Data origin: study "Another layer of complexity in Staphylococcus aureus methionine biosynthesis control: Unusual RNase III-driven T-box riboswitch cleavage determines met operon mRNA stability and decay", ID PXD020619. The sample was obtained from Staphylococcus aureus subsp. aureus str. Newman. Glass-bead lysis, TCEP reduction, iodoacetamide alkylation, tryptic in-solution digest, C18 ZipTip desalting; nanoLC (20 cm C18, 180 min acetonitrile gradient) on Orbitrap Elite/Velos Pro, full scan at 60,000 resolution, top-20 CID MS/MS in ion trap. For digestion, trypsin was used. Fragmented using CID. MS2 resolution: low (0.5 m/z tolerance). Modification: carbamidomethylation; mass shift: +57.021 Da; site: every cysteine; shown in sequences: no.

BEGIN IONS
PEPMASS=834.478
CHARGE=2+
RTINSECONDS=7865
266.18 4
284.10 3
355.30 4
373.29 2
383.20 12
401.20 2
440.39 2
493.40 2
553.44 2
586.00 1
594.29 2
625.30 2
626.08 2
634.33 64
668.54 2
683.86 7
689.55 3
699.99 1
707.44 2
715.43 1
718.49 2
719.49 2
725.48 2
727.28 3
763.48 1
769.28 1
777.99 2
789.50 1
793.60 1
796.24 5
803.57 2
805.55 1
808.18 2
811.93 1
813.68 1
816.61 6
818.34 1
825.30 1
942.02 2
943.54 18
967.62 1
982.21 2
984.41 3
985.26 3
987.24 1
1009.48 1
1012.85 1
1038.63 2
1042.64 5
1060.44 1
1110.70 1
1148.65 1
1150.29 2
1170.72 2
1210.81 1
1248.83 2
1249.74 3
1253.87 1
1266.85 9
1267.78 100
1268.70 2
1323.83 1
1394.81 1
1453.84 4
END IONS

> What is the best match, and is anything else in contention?
ITSVPQVFQDILATK[Label:13C(6)15N(2)] (prob. 0.99)

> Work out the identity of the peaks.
[(1267.78, "y11"), (634.33, "y11^2+"), (943.54, "y8"), (383.20, "b4-H2O"), (683.86, "y12^2+"), (1042.64, "y9"), (1453.84, "y13"), (284.10, "b3-H2O"), (1249.74, "y11-H2O"), (727.28, "y13^2+"), (1268.70, "y11 isotope"), (668.54, "y6"), (373.29, "a4"), (401.20, "b4"), (1170.72, "y10"), (777.99, "y14^2+"), (707.44, "b7-H2O")]

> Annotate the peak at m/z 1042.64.
Ion y9 is the peak at m/z 1042.64: the last 9 residues (VFQDILATK), charge 1+.

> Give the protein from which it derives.
Uncharacterized protein (NWMN_2436, A0A0H3KAK9), residues 122 to 136.

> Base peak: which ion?
The identity of the m/z 1267.78 peak is y11: the last 11 residues (PQVFQDILATK), charge 1+.

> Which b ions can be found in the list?
b4.